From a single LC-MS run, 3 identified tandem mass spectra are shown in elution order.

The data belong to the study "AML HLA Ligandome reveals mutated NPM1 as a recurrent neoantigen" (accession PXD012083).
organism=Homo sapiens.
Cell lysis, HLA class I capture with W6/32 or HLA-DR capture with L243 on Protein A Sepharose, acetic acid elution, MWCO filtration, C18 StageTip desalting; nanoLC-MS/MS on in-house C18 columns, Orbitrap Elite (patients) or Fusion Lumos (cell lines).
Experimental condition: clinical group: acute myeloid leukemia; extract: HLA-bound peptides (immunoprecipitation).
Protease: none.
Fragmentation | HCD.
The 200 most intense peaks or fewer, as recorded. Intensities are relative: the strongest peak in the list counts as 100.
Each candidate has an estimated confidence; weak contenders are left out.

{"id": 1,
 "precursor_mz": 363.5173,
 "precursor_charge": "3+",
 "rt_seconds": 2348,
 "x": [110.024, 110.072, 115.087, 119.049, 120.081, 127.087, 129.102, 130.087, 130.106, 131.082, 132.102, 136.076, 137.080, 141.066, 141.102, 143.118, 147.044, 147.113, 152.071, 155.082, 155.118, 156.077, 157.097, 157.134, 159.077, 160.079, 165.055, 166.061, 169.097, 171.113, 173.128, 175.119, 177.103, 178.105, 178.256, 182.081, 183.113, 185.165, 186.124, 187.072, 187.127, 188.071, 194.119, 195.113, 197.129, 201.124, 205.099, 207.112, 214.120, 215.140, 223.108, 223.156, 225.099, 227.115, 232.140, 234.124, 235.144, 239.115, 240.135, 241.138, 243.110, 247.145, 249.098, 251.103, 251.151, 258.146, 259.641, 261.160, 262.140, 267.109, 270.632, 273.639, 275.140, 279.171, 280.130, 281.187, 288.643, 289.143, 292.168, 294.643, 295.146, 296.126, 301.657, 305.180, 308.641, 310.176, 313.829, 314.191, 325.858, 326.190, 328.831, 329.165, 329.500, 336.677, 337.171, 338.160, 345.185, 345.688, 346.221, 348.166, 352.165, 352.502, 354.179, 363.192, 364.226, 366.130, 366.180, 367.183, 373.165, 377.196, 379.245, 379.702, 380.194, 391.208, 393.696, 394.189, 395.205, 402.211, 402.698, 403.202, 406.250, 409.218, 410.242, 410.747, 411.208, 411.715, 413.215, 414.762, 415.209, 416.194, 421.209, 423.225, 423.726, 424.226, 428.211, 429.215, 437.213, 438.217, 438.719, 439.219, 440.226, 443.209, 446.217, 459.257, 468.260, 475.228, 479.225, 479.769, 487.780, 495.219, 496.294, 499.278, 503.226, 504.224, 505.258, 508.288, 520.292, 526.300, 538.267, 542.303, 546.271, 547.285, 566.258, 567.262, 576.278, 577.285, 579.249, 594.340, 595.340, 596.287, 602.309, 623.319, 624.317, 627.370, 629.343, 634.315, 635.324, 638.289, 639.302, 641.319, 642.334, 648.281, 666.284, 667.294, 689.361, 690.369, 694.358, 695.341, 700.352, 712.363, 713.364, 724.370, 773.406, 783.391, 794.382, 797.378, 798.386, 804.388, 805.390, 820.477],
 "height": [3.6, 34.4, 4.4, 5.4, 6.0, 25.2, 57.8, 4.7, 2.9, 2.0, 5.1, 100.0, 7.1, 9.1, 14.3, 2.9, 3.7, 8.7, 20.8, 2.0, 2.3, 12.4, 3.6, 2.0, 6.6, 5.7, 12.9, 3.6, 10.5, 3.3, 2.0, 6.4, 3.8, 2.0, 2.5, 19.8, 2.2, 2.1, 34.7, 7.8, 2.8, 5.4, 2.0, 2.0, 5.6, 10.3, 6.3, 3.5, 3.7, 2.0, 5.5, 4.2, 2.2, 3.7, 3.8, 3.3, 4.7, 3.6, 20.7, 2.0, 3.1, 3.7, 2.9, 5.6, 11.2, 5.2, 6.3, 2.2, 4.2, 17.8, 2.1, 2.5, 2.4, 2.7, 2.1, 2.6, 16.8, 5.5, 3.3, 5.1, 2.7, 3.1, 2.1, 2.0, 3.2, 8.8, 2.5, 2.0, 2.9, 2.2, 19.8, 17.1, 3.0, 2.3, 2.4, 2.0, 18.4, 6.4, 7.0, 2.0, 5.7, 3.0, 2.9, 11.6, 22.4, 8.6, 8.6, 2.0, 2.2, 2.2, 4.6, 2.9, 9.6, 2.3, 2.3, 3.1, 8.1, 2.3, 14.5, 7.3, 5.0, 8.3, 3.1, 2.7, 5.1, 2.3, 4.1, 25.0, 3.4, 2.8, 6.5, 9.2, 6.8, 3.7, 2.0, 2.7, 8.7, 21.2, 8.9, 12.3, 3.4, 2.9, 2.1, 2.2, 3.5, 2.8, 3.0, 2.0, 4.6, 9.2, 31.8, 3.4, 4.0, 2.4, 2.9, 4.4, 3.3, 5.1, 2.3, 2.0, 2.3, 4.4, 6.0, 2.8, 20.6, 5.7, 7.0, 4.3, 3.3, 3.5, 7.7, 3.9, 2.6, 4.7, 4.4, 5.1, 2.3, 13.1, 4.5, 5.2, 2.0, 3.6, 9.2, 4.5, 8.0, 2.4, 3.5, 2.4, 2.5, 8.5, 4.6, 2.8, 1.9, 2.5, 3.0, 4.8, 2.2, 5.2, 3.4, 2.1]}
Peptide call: NVADLHEKY (very strong, 99%)
Fragment annotation: 136.08 is Imm-Y; 186.12 is a2; 110.07 is Imm-H; 438.22 is y7(2+); 576.28 is y4; 182.08 is y1; 345.19 is y5(2+); 288.64 is y4(2+); 402.70 is y6(2+); 380.19 is int(LHE); 495.22 is int(DLHE); 438.72 is y7(2+) iso1; 310.18 is y2; 437.21 is int(ADLH); 366.18 is int(DLH); 395.21 is int(HEK); 689.36 is y5; 403.20 is y6(2+) iso1; 137.08 is Imm-Y iso1; 421.21 is y3-H2O; 345.69 is y5(2+) iso1; 577.29 is y4 iso1; 289.14 is y4(2+) iso1; 804.39 is y6; 508.29 is int(LHEK); 214.12 is b2; 805.39 is y6 iso1; 292.17 is y2-H2O; 394.19 is y6-NH3(2+); 187.13 is a2 iso1; 429.22 is y7-H2O(2+); 690.37 is y5 iso1; 393.70 is y6-H2O(2+); 377.20 is int(HEK-H2O); 280.13 is y4-NH3(2+); 367.18 is int(DLH) iso1

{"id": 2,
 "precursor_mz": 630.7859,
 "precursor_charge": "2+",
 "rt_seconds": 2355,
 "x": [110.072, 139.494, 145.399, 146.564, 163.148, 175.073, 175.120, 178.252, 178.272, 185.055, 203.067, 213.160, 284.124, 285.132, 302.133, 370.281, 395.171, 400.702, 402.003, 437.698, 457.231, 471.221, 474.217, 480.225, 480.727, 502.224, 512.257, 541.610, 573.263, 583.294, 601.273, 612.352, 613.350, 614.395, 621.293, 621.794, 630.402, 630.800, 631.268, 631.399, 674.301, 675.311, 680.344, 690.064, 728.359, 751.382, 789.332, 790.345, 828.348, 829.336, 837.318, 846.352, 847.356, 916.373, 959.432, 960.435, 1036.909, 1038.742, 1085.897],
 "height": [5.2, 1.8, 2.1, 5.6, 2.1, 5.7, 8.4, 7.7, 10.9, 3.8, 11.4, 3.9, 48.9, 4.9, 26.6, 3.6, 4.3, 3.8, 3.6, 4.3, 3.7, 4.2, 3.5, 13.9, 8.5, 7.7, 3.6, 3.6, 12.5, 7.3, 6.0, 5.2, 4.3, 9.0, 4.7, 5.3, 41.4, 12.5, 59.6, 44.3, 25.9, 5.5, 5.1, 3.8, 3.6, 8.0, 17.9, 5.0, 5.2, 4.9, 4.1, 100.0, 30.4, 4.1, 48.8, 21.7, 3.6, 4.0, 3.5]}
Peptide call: DSVLGDTASCHR (very strong, 99%)
Fragment annotation: 846.35 is y8; 284.12 is b3-H2O; 959.43 is y9; 847.36 is y8 iso1; 302.13 is b3; 674.30 is y6; 960.44 is y9 iso1; 789.33 is y7; 480.23 is y9(2+); 573.26 is y5; 203.07 is b2; 480.73 is y9(2+) iso1; 175.12 is y1; 502.22 is y4; 175.07 is a2; 675.31 is y6 iso1; 621.79 is precursor-H2O(2+); 828.35 is y8-H2O; 110.07 is Imm-H; 829.34 is y8-NH3; 395.17 is y7(2+); 471.22 is y9-H2O(2+); 213.16 is int(VL); 185.06 is b2-H2O

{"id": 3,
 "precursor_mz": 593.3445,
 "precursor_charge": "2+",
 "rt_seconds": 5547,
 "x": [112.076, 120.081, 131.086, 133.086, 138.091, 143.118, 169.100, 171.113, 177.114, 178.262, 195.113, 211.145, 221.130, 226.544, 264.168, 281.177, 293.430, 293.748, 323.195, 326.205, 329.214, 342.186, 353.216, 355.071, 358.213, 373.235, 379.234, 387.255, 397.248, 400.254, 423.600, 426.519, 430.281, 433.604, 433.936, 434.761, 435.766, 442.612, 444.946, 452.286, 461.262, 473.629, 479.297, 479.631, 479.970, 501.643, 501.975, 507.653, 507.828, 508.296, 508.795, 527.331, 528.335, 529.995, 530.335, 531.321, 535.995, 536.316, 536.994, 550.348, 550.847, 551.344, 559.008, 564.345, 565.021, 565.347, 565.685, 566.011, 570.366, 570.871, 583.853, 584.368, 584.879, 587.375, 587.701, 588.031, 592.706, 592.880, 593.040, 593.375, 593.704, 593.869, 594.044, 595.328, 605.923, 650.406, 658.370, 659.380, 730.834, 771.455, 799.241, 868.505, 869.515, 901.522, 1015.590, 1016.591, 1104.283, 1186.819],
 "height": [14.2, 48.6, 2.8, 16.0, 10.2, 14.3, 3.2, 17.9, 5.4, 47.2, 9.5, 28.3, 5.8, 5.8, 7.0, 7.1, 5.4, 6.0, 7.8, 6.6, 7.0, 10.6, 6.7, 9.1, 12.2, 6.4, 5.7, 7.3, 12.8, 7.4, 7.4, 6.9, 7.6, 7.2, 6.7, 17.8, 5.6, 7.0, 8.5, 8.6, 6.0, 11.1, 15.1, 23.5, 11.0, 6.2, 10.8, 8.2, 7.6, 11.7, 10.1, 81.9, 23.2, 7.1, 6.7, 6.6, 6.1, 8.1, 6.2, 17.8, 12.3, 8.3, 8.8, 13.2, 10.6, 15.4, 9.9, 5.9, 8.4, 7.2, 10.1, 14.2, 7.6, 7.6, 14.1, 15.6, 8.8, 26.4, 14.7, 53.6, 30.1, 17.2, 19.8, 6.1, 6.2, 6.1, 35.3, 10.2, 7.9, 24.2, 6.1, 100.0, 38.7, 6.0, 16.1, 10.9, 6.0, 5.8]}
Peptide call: AVFPLMPVVGR (very strong, 99%)
Fragment annotation: 868.51 is y8; 527.33 is y5; 120.08 is Imm-F; 869.52 is y8 iso1; 658.37 is y6; 771.46 is y7; 528.34 is y5 iso1; 171.11 is b2; 434.76 is y8(2+); 1015.59 is y9; 143.12 is a2; 358.21 is int(FPL); 508.30 is y9(2+); 1016.59 is y9 iso1; 342.19 is int(PLM); 659.38 is y6 iso1; 508.80 is y9(2+) iso1; 430.28 is y4; 264.17 is y5(2+); 353.22 is int(PVVG)